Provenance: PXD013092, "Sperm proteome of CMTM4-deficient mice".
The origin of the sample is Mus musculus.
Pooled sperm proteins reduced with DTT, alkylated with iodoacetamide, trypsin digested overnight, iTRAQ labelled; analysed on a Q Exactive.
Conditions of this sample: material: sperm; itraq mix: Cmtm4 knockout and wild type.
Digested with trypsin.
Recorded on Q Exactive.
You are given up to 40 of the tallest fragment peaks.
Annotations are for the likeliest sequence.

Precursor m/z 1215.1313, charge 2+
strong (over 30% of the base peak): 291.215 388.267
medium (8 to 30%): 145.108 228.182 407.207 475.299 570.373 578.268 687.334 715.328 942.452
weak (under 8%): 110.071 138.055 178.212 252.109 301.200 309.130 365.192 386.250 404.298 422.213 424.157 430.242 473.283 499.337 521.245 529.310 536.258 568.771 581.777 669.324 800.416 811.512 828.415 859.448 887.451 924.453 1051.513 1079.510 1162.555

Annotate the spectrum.
291.215: y1 +K[iTRAQ4plex], 388.267: y2 +P, 475.299: y3 +S, 407.207: b2 +[iTRAQ4plex]-FN[Deamidated], 521.245: b4 +GG, 578.268: b5 +G, 715.328: b6 +H, 828.415: b7 +I, 942.452: b8 +N, 1079.510: b9 +H, 570.373: y4-H2O, 924.453: b8-H2O, 1162.555: b10-H2O, 581.777: b10-H2O++, 687.334: a6, 800.416: a7, 1051.513: a9, 252.109: int(NH), 309.130: int(GGGH), 365.192: int(HIN), 422.213: int(GHIN), 110.071: imm(H), 145.108: tag ion

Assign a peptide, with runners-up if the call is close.
* [iTRAQ4plex]-FN[Deamidated]GGGHINHTIFWTNLSPK[iTRAQ4plex] (98%)

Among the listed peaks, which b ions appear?
b2, b4, b5, b6, b7, b8 and b9.

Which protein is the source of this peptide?
Superoxide dismutase [Mn], mitochondrial (Sod2, P09671), residues 90 to 108.

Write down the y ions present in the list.
y1, y2 and y3.